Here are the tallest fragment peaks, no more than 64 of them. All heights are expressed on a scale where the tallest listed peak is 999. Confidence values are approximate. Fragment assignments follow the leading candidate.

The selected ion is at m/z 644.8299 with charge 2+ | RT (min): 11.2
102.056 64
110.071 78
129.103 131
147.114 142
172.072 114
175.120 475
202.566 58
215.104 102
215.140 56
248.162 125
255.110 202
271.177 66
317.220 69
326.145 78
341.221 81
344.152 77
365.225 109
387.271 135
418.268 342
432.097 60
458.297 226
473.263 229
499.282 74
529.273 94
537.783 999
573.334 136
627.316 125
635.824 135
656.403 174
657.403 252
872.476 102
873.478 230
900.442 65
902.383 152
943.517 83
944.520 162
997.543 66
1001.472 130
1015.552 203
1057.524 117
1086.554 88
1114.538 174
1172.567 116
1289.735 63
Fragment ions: [(175.120, "y1"), (387.271, "y3"), (573.334, "y5"), (365.225, "y6^2"), (473.263, "y8^2"), (537.783, "y9^2"), (215.104, "b2"), (344.152, "b3"), (902.383, "b8"), (1001.472, "b9"), (1114.538, "b10"), (271.177, "y2-NH3"), (499.282, "y4-NH3"), (1057.524, "y9-NH3"), (529.273, "y9-NH3^2"), (1172.567, "y10-NH3"), (1086.554, "a10"), (635.824, "precursor-H2O^2"), (102.056, "imm E")]
ID: VDESERGEVLR
Match confidence: confident
Also possible: none in contention
Molecular formula: C52H89N17O21
Theoretical neutral mass: 1287.6419 Da
Error: +2.6 ppm
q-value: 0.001
From protein: Mitochondrial inner membrane i-AAA protease supercomplex subunit MGR3 (MGR3, Q04472)
Measured neutral mass: 1287.645 Da
Order not shown by the fragments: V1-D2, S4-E5, G7-E8

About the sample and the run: Organism: Saccharomyces cerevisiae. Digestion enzyme: trypsin. The spectra were recorded with HCD fragmentation.